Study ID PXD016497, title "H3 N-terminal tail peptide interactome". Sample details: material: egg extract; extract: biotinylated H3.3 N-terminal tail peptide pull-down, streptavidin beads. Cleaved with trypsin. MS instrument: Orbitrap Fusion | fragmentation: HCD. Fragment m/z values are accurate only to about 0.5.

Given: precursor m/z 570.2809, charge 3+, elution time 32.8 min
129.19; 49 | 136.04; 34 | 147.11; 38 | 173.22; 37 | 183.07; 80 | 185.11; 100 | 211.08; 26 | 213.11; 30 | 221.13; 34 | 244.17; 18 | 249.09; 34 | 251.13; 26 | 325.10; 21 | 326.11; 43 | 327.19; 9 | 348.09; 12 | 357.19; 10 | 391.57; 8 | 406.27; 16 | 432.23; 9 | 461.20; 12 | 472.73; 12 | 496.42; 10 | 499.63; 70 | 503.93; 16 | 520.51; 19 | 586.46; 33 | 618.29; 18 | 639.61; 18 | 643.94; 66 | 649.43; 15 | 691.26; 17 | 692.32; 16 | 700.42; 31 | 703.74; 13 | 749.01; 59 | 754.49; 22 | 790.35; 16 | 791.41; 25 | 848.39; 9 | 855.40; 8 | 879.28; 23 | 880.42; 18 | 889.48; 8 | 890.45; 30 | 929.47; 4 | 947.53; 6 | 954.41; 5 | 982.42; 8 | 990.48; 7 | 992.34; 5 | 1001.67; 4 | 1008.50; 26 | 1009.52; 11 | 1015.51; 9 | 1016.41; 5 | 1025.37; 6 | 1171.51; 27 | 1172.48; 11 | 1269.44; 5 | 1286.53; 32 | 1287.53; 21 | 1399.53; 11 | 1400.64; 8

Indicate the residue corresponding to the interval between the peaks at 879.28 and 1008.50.
Measured gap 129.22 versus residue mass 129.04: a match to glutamate (E).

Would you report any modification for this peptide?
No, none.

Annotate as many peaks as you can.
a2 (185.11), y13^3+ (499.63), y11^2+ (643.94), y13^2+ (749.01), y1-H2O (129.19), y1 (147.11), Y immonium (136.04), y10^2+ (586.46), y11 (1286.53), y12^2+ (700.42), b2 (213.11), y10 (1171.51), y9 (1008.50), y8 (879.28), y6^2+ (325.10), y11 iso1 (1287.53), y12-H2O^2+ (691.26), y4 (406.27), y6 (649.43), y9 iso1 (1009.52), y12 (1399.53), y10 iso1 (1172.48), y12 iso1 (1400.64), y10^3+ (391.57), y9-H2O (990.48), y11-NH3 (1269.44)

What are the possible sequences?
1. LVPLDYEDDDKTSAK | very strong

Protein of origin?
RNA-binding protein 25 (rbm25.S, Q08B25), residues 683 to 697.

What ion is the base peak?
Ion: a2. m/z: 185.11. Corresponds to the first 2 residues (LV), charge 1+, minus CO.